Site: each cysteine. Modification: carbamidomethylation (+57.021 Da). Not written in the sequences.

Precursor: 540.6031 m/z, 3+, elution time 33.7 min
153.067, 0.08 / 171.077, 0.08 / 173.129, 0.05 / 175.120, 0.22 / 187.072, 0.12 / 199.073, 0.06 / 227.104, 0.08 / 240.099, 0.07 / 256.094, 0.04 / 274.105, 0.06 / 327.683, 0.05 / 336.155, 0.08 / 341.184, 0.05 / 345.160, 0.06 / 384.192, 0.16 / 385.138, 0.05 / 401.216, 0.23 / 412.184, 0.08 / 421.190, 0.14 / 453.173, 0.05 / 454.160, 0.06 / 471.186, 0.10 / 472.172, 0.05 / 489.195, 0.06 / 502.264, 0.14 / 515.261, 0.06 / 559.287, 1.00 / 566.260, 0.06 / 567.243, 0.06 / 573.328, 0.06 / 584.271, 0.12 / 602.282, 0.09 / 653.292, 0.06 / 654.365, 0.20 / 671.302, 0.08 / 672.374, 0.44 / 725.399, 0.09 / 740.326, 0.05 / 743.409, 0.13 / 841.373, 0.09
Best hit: QSGESLSSTALGTPER (confidence 0.99)
Modifications: none | Chemical formula: C65H110N20O28 | Calculated mass: 1618.7798 Da | Cleavages seen: 8 of 15 | Source protein: Transcription factor SOX-5 (SOX5, P35711) | Organism: Homo sapiens | Observed mass: 1618.787 Da | Residues whose order the peaks leave open: Q1-S5, S7-T9, P14-E15
Peaks accounted for: 175.120 (y1) | 401.216 (y3) | 502.264 (y4) | 559.287 (y5) | 672.374 (y6) | 743.409 (y7) | 489.195 (b5) | 602.282 (b6) | 384.192 (y3-NH3) | 654.365 (y6-H2O) | 327.683 (y6-H2O²⁺) | 725.399 (y7-H2O) | 199.073 (b2-NH3) | 256.094 (b3-NH3) | 385.138 (b4-NH3) | 471.186 (b5-H2O) | 472.172 (b5-NH3) | 584.271 (b6-H2O) | 671.302 (b7-H2O) | 187.072 (int GE) | 227.104 (int PE) | 274.105 (int SGE)

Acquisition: The sample is from Homo sapiens. The digesting enzyme was trypsin. Fragmentation used: HCD.